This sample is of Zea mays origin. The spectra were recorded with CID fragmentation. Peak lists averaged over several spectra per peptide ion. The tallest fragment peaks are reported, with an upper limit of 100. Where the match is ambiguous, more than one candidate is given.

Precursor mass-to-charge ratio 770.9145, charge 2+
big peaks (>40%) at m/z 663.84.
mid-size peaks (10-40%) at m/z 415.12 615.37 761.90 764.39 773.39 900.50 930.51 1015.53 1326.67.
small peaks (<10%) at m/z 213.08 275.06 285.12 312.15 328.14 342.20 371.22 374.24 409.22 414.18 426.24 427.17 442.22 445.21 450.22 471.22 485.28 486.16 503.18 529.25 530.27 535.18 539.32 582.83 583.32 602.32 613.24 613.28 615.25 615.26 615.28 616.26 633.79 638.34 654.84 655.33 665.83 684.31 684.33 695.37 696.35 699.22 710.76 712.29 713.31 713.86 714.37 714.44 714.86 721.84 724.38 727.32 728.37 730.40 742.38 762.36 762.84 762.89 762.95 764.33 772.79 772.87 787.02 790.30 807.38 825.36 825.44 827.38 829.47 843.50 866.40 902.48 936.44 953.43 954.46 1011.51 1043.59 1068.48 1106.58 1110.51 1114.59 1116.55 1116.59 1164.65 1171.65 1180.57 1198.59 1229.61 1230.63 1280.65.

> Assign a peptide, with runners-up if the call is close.
LTPDVDGEVLQNLK
P(correct): 99%

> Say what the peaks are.
ion	m/z
int. PDV	312.15
int. EVL	342.20
y3	374.24
int. PDVD	427.17
y4-NH3	485.28
int. PDVDGE	613.24
y5	615.37
y12-H2O++	654.84
y12-NH3++	655.33
y12++	663.84
y13++	714.37
y6	714.44
y13++ iso1	714.86
precursor-H2O++	761.90
b8	827.38
y7	843.50
y8	900.50
y9	1015.53
y10	1114.59
y11	1229.61
y11 iso1	1230.63
y12	1326.67